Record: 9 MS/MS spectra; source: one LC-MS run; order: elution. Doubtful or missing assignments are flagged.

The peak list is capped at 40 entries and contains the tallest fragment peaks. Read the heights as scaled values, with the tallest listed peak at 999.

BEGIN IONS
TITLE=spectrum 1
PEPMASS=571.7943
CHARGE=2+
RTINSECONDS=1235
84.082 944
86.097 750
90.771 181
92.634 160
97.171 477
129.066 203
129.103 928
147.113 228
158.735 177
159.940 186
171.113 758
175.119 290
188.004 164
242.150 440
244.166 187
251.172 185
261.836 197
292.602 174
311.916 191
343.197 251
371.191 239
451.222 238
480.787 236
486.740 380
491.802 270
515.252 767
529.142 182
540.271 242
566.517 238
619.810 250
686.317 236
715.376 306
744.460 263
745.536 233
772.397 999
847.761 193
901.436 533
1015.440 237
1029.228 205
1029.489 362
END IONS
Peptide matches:
1. LGAEGGVTHSSK (0.99)
PTMs: none
Bond coverage: 6 of 11
Observed mass: 1141.574 Da
Explained peaks:
84.082	imm. K-NH3
86.097	imm. L/I
129.066	internal GA
129.103	y1-H2O+
147.113	y1+
171.113	b2+
242.150	b3+
343.197	a4+
371.191	b4+
451.222	y9++
486.740	y10++
515.252	y11++
715.376	y7+
772.397	y8+
901.436	y9+
1029.489	y11+

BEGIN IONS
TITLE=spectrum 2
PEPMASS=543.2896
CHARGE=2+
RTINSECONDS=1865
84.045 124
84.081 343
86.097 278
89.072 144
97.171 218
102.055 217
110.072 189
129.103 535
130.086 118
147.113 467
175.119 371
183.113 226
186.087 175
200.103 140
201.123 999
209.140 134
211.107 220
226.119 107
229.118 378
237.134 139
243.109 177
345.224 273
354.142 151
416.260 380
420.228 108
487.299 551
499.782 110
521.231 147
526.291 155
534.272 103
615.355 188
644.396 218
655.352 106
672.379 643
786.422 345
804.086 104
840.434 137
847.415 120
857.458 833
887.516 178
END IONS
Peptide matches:
1. EVANGQAAAVR (0.99)
PTMs: none
Bond coverage: 8 of 10
Organism: Drosophila melanogaster
Observed mass: 1084.565 Da
Explained peaks:
84.045	imm. E-H2O
102.055	a1+
175.119	y1+
186.087	internal AN
200.103	internal QA
201.123	a2+
211.107	b2-H2O+
229.118	b2+
243.109	internal ANG
345.224	y3+
416.260	y4+
487.299	y5+
615.355	y6+
655.352	y7-NH3+
672.379	y7+
786.422	y8+
840.434	y9-NH3+
857.458	y9+

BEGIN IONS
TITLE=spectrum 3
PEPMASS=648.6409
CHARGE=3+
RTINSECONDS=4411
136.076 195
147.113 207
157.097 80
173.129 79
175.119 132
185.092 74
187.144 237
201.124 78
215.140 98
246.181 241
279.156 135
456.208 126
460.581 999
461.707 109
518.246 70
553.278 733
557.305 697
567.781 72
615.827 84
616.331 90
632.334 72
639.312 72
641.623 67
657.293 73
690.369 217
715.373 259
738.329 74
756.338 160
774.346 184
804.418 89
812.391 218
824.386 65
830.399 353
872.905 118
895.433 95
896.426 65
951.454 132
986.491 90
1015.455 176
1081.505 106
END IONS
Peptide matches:
1. M[Oxidation]THSLSTPSGVDGTPSTPR (0.90)
PTMs: oxidation on M1
Bond coverage: 7 of 18
Organism: Drosophila melanogaster
Observed mass: 1942.901 Da
Explained peaks:
175.119	y1+
185.092	b2-CH4SO+
279.156	y5++
456.208	internal PSGVD
557.305	y5+
715.373	y7+
756.338	b7-H2O+
774.346	b7+
812.391	y8-H2O+
830.399	y8+
951.454	b10-CH4SO+
986.491	y10+
1015.455	b10+

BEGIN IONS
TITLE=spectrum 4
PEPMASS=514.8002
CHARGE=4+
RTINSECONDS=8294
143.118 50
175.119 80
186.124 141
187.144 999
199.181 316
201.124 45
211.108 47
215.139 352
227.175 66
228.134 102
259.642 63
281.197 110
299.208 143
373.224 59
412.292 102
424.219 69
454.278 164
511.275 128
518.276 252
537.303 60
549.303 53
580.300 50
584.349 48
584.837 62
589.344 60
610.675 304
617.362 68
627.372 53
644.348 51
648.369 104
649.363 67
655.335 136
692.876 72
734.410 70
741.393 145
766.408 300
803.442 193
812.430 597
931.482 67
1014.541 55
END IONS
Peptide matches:
1. LLGKLPFKEVYLHPM[Oxidation]VR (0.99)
PTMs: oxidation on M15
Bond coverage: 10 of 16
Observed mass: 2055.172 Da
Explained peaks:
175.119	y1+
199.181	a2+
227.175	b2+
259.642	y4++
299.208	internal LGK
373.224	internal PFK
412.292	b4+
454.278	y4-CH4SO+
511.275	y12+++
518.276	y4+
580.300	y9++
610.675	y15+++
644.348	y10++
648.369	y16+++
655.335	y5+
734.410	y12-CH4SO++
766.408	y12++
931.482	y7+

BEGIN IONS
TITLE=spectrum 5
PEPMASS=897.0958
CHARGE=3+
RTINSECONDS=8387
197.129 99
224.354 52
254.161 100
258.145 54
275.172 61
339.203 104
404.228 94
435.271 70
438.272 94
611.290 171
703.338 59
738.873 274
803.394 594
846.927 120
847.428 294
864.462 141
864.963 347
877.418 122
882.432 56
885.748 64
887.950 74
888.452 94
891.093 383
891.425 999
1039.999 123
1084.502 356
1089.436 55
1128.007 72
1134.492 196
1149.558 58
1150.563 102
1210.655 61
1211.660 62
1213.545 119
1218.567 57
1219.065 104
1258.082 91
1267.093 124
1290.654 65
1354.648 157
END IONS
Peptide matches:
1. RPGAGGDETKDEPWAWESREFLR (0.90)
PTMs: none
Bond coverage: 8 of 22
Organism: Drosophila melanogaster
Observed mass: 2688.266 Da
Explained peaks:
254.161	b2+
404.228	y6++
435.271	y3+
611.290	b7+
738.873	y11++
803.394	y12++
891.093	p-H2O+++
891.425	p-NH3+++
1039.999	y16++
1084.502	b11+
1128.007	b20++
1213.545	b12+
1218.567	y21++
1219.065	y21++ iso1
1258.082	b22++
1267.093	y22++

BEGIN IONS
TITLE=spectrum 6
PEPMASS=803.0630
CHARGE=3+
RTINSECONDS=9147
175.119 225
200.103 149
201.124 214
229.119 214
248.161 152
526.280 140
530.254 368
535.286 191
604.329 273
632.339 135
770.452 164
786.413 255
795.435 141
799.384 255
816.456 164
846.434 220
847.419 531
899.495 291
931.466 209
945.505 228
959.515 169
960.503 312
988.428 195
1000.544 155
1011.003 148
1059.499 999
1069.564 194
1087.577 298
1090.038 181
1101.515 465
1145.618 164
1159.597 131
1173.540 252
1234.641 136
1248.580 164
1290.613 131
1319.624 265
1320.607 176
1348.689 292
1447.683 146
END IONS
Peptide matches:
1. ASRPLSSSITSFNPYSSSDYIK (0.90)
PTMs: none
Bond coverage: 7 of 21
Organism: Drosophila melanogaster
Observed mass: 2406.167 Da
Explained peaks:
201.124	internal LS
530.254	y9++
535.286	b11-H2O++
786.413	b8+
799.384	y7+
899.495	b9+
1000.544	b10+
1059.499	y9+
1069.564	b11-H2O+
1087.577	b11+
1173.540	y10+
1234.641	b12+
1320.607	y11+
1348.689	b13+

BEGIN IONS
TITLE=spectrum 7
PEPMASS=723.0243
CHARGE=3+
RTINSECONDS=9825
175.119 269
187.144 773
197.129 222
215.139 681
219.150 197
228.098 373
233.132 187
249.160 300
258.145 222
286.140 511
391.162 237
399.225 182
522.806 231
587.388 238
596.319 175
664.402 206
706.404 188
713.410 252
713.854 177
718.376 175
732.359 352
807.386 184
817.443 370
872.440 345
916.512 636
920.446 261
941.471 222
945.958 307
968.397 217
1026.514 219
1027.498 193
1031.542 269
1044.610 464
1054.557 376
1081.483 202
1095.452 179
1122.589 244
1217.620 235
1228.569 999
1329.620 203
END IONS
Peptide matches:
1. IYM[Oxidation]IQNEHPGIFMELSTK (0.60)
Observed mass: 2166.051 Da
Explained peaks:
249.160	a2+
807.386	y14-NH3++
872.440	y15++
945.958	y16++
1027.498	y17++
1122.589	y10+

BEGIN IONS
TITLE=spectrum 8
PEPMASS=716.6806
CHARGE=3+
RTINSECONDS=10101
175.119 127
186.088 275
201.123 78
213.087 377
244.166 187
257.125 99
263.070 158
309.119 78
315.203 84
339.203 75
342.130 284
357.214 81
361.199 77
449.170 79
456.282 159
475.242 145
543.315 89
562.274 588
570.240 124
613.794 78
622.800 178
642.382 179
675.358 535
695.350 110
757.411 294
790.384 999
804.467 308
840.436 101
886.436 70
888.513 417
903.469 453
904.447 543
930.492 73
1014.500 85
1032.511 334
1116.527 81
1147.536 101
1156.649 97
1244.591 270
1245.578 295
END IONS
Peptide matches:
1. KLDVSVDM[Oxidation]PDELDLSNWR (0.99)
PTMs: oxidation on M8
Bond coverage: 15 of 17
Organism: Drosophila melanogaster
Observed mass: 2147.020 Da
Explained peaks:
175.119	y1+
201.123	internal LS
213.087	internal PD
263.070	internal DM[Oxidation]
339.203	b3-H2O+
342.130	internal PDE
357.214	b3+
361.199	y2+
449.170	internal SVDM[Oxidation]
456.282	b4+
475.242	y3+
543.315	b5+
562.274	y4+
570.240	internal PDELD
613.794	y10-H2O++
622.800	y10++
642.382	b6+
675.358	y5+
695.350	p-CH4SO+++
757.411	b7+
790.384	y6+
886.436	b8-H2O+
903.469	y7+
904.447	b8+
1014.500	y8-H2O+
1032.511	y8+
1116.527	b10+
1147.536	y9+
1244.591	y10+
1245.578	b11+

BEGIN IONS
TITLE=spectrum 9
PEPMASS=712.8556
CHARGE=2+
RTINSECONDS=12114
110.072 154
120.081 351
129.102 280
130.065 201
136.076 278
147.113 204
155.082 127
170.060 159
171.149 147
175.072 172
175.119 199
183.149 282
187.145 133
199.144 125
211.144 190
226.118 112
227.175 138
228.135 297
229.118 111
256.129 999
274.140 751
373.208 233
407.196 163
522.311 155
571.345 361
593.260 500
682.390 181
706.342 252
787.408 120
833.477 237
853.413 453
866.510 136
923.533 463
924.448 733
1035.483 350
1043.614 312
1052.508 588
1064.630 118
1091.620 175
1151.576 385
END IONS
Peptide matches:
1. SSVVQAFLGEMEK (0.99)
PTMs: none
Bond coverage: 9 of 12
Organism: Drosophila melanogaster
Observed mass: 1423.697 Da
Explained peaks:
120.081	imm. F
129.102	y1-H2O+
147.113	y1+
171.149	internal VV-CO
175.072	b2+
199.144	internal VV
228.135	internal VQ
256.129	b3-H2O+
274.140	b3+
373.208	b4+
407.196	y3+
593.260	y5+
706.342	y6+
853.413	y7+
924.448	y8+
1035.483	y9-NH3+
1052.508	y9+
1151.576	y10+

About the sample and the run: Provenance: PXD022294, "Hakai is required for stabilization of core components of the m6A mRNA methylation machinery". The sample is from Drosophila melanogaster. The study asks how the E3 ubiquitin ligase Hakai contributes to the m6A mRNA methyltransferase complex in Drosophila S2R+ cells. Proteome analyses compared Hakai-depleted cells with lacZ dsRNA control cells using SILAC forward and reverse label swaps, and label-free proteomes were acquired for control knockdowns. Sample details: strain: S2R+; material: cells; genotype: control knockdown (lacZ dsRNA). Protease used: trypsin. Run on Q Exactive Plus, fragmented with HCD.